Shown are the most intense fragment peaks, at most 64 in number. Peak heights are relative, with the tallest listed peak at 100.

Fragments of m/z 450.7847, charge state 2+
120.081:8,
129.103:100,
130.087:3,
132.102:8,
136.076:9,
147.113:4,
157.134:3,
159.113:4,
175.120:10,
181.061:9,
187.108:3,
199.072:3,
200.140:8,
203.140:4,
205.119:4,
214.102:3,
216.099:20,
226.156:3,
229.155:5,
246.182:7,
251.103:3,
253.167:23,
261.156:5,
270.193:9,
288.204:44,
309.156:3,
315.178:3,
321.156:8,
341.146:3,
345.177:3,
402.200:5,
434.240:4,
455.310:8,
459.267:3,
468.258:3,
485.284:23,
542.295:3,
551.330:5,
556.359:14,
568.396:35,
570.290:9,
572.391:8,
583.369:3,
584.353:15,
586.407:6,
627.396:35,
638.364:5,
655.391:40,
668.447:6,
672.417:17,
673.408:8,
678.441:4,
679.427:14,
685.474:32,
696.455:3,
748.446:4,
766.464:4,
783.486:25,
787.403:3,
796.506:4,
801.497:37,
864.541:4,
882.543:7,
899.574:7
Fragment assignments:
- 199.072: b2-NH3
- 216.099: b2
- 229.155: y2-NH3
- 246.182: y2
- 455.310: RVAK internal
- 468.258: b4-NH3
- 485.284: b4
- 556.359: a5
- 572.391: y5
- 584.353: b5
- 627.396: a6
- 638.364: b6-NH3
- 655.391: b6
- 668.447: y6-NH3
- 685.474: y6
- 766.464: b7-NH3
- 783.486: b7
- 796.506: y7-NH3
Interpretation: SQLRVAKV - secure
Molecular formula: C39H73N13O11
Theoretical neutral mass: 899.5553 Da
Precursor mass error: -0.4 ppm
Backbone bonds with an ion: 6 of 7
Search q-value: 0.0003
Organism: Homo sapiens
Stretches of unproven order: S1-Q2

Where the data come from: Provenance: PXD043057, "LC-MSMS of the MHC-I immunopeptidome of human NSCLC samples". The analysed material came from Homo sapiens. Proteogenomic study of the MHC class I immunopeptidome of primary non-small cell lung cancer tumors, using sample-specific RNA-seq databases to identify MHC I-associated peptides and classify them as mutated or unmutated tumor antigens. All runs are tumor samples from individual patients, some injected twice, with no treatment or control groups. The experiment did not involve protease digestion of the sample. These spectra were measured on orbitrap.